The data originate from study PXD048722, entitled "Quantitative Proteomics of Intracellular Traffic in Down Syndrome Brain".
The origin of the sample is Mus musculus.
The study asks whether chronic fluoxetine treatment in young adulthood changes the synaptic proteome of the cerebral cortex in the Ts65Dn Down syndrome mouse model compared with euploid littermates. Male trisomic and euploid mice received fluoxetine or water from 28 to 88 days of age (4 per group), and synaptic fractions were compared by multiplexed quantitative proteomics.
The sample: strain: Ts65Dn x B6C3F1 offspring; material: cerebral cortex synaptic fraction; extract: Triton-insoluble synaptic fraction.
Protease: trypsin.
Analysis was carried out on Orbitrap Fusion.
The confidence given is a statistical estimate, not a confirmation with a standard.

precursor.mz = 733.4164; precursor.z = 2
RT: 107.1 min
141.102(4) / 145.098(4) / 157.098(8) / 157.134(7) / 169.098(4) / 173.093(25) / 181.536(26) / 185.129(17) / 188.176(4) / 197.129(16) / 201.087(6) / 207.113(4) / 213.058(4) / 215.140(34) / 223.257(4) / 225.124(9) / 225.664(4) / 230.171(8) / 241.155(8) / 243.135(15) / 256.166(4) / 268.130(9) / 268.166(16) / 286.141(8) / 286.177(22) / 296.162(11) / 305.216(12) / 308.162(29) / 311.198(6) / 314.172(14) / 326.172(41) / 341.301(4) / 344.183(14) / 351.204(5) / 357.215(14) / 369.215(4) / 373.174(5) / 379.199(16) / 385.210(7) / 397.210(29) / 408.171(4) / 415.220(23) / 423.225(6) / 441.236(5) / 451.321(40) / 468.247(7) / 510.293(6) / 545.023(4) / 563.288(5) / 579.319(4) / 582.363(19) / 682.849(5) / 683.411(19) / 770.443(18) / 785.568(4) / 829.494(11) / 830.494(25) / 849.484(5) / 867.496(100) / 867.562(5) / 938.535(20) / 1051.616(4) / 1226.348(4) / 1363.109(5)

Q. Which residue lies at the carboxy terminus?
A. Lysine (K)

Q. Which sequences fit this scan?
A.
* EITALAPSTMK(+304.21) (99%)

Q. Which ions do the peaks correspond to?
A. 867.50 (y5), 326.17 (b3-18), 451.32 (y1), 215.14 (a2), 397.21 (b4-18), 173.09 (int TA), 415.22 (b4), 286.18 (int ITA), 938.54 (y6), 582.36 (y2), 683.41 (y3), 770.44 (y4), 185.13 (int AL), 268.17 (int ITA-18), 243.14 (b2), 357.22 (int TALA), 344.18 (b3), 305.22 (cleaved tag), 225.12 (b2-18), 268.13 (int PST-18), 286.14 (int PST), 157.13 (int AL-28), 510.29 (b5-18), 849.48 (y5-18), 145.10 (int TA-28), 1051.62 (y7), 369.22 (int LAPS), 256.17 (int ALA), 141.10 (int AP-28), 169.10 (int AP)